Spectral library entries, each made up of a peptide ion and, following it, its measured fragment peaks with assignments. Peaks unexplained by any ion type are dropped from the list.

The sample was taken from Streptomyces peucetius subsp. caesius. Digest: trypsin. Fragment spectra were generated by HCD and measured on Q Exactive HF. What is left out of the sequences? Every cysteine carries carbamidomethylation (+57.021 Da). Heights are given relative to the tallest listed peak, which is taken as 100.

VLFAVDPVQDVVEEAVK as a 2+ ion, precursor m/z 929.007
```text
1644.8420  6 y(15)
1497.7737  8 y(14)
1426.7590  21 y(13)
1327.6796  53 y(12)
1212.6482  100 y(11)
1115.5886  8 y(10)
1066.5389  7 b(10)-18
1016.5190  15 y(9)
999.4964  8 y(9)-17
888.4611  13 y(8)
773.4312  12 y(7)
674.3701  13 y(6)
638.3499  13 int. PVQDVV
606.8268  8 y(11)^2+
575.3016  12 y(5)
539.2798  14 int. PVQDV
446.2605  7 y(4)
433.2097  22 int. FAVD
431.2657  43 b(4)
403.2714  17 a(4)
360.2294  56 b(3)
332.1977  22 int. LFA
325.1859  9 int. PVQ
318.1816  31 int. FAV
317.2187  7 y(3)
312.1556  7 int. VDP
286.1389  6 int. AVD
261.1593  12 int. LF
233.1655  6 int. LF-28
219.1134  41 int. FA
213.1600  72 b(2)
213.0873  8 int. DP
197.1283  14 int. PV
191.1180  22 int. FA-28
185.1654  43 a(2)
171.1128  9 int. AV
169.1341  20 int. PV-28
143.1182  7 int. AV-28
129.1022  10 y(1)-18
```
Reliability: high, 99%

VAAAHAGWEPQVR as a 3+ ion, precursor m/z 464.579
```text
942.4779  45 y(8)
871.4413  46 y(7)
853.4415  8 y(7)-18
814.4317  10 y(6)
628.3357  8 y(5)
540.2715  19 y(9)^2+
499.2994  57 y(4)
482.2770  10 y(4)-17
351.1758  10 int. AAAH
280.1403  20 int. AAH
274.1891  11 y(2)
250.1538  9 y(4)^2+
242.1479  10 b(3)
226.1184  8 int. PQ
214.1542  18 a(3)
209.1027  24 int. AH
181.1076  12 int. AH-28
175.1188  46 y(1)
171.1127  14 b(2)
158.0933  8 y(1)-17
143.1179  100 a(2)
143.0810  11 int. AA
115.0870  15 int. AA-28
112.0875  6 R-17 immonium
110.0717  59 H immonium
101.0714  13 Q immonium
```
Reliability: high, 99%

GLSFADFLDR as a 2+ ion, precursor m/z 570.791
```text
970.4553  25 y(8)
736.3641  45 y(6)
665.3268  27 y(5)
550.2959  36 y(4)
290.1453  5 y(2)
258.1452  8 b(3)
240.1333  12 b(3)-18
235.1076  9 int. SF
207.1128  42 int. SF-28
175.1191  45 y(1)
171.1132  29 b(2)
143.1180  82 a(2)
120.0811  55 F immonium
86.0970  100 L/I immonium
```
Reliability: high, 99%

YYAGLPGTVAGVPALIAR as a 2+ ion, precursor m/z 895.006
```text
1391.8358  3 y(15)
1221.7327  100 y(13)
1204.7029  3 y(13)-17
1124.6882  6 y(12)
1067.6520  3 y(11)
966.6091  9 y(10)
867.5432  19 y(9)
796.5037  13 y(8)
640.4150  20 y(6)
623.3862  2 y(6)-17
611.3679  2 y(13)^2+
455.1911  7 b(4)
427.1967  4 a(4)
426.2339  3 int. PGTVA
405.2144  8 int. YAGL
398.1724  3 b(3)
355.1992  3 int. PGTV
327.2032  3 int. VAGV
327.1339  8 b(2)
325.1879  3 int. GLPG
299.1392  15 a(2)
292.1291  11 int. YAG
256.1294  5 int. PGT
246.1567  2 y(2)
242.1499  6 int. AGL
238.1185  4 int. PGT-18
235.1088  3 int. YA
197.1292  3 int. VP
175.1192  6 y(1)
169.1340  3 int. VP-28
169.0981  2 int. PA
155.0817  4 int. PG
136.0758  21 Y immonium
```
Reliability: high, 99%

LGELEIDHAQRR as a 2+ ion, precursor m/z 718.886
```text
1262.6423  15 b(11)
1024.5243  7 y(8)
1007.5072  13 y(8)-17
878.4601  18 y(7)-17
782.4026  8 y(6)
770.3941  27 b(7)
765.3800  19 y(6)-17
710.3748  72 precursor-17^2+
709.8798  58 precursor-18^2+
667.3743  86 y(5)
662.3486  7 y(11)^2+
650.3489  28 y(5)-17
569.3115  39 y(9)^2+
560.7957  10 y(9)-17^2+
542.2779  18 b(5)
524.2764  8 b(5)-18
513.2878  13 y(4)-17
493.2628  22 int. HAQR
448.2477  31 y(7)^2+
442.2530  8 y(3)-17
429.2007  16 int. GELE
413.2407  14 b(4)
391.7049  8 y(6)^2+
385.2459  9 a(4)
300.1552  62 b(3)
253.0944  6 int. DH
243.1348  15 int. EL
187.0721  13 int. GE
175.1190  100 y(1)
171.1130  25 b(2)
158.0922  11 y(1)-17
157.1088  7 y(1)-18
112.0872  16 R-17 immonium
110.0716  16 H immonium
102.0556  8 E immonium
```
Reliability: high, 99%

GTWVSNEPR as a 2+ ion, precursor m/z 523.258
```text
887.4294  11 y(7)
701.3600  42 y(6)
602.2891  84 y(5)
515.2576  10 y(4)
435.7133  7 y(7)-17^2+
345.1548  7 b(3)
327.1458  19 b(3)-18
286.1551  5 int. WV
272.1719  48 y(2)
258.1602  16 int. WV-28
255.1456  12 y(2)-17
175.1187  12 y(1)
159.0918  100 W immonium
159.0772  7 b(2)
158.0922  20 y(1)-17
141.0657  12 b(2)-18
131.0818  8 a(2)
```
Reliability: high, 99%